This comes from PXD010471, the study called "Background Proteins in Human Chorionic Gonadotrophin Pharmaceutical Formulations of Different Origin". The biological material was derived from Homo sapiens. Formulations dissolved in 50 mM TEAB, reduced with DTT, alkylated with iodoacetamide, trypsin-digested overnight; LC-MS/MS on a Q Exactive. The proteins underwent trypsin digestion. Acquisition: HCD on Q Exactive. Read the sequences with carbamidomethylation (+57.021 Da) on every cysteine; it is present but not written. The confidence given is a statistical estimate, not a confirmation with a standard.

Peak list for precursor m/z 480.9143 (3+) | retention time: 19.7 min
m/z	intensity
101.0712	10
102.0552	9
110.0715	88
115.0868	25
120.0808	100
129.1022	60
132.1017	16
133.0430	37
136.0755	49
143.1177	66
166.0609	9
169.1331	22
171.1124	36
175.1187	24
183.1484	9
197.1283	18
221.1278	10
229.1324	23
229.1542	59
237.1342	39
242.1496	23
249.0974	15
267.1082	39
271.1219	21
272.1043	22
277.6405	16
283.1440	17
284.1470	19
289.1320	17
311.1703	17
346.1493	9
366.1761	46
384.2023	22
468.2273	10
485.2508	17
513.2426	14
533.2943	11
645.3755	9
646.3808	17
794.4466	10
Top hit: CKPVNTFVHEPL (prob. 65%)
Neutral mass: 1439.721 Da
Annotation:
| m/z | ion |
|---|---|
| 102.0552 | imm E |
| 110.0715 | imm H |
| 120.0808 | imm F |
| 132.1017 | y1+ |
| 133.0430 | a1+ |
| 229.1542 | y2+ |
| 271.1219 | b2-H2O+ |
| 272.1043 | b2-NH3+ |
| 289.1320 | b2+ |
| 311.1703 | internal-PVN |
| 366.1761 | internal-VHE |
| 384.2023 | internal-FVH |
| 468.2273 | b4-NH3+ |
| 485.2508 | b4+ |
| 513.2426 | internal-FVHE |